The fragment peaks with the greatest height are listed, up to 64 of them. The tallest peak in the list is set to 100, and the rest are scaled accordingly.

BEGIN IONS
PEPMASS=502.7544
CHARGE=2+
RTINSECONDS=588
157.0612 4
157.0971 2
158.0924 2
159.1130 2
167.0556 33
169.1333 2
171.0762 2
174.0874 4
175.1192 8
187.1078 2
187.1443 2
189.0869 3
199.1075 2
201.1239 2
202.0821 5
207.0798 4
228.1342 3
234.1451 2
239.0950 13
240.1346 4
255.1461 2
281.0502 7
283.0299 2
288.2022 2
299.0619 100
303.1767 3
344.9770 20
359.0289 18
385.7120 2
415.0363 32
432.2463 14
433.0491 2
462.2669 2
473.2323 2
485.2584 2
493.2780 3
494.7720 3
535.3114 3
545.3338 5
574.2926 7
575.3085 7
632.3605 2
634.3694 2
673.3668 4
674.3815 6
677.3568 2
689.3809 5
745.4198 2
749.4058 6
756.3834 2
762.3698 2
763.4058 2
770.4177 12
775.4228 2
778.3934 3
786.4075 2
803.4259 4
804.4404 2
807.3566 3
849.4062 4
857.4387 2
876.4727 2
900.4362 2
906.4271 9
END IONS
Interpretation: NSNGSLPTSK (90%)
Modifications: none
Elemental formula: C40H69N13O17
Calculated mass: 1003.4934 Da
Precursor error: +0.8 ppm
Intensity explained: 10%
Measured neutral mass: 1003.494 Da
Order not shown by the fragments: N1-S2, P7-T8, S9-K10
Interpreted peaks:
- a(2), 174.0874
- b(2), 202.0821
- y(2), 234.1451
- y(4), 432.2463
- y(5), 545.3338
- y(6), 632.3605
- y(7), 689.3809
- y(8)-NH3, 786.4075
- y(8), 803.4259

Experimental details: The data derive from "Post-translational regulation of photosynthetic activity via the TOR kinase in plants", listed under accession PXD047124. The biological material was derived from Nicotiana benthamiana. The sample: material: leaf; treatment: biotin labelling; extract: streptavidin enrichment of biotinylated proteins. Proteolysis: trypsin. The fragmentation method was HCD, and the measurements were made on Q Exactive.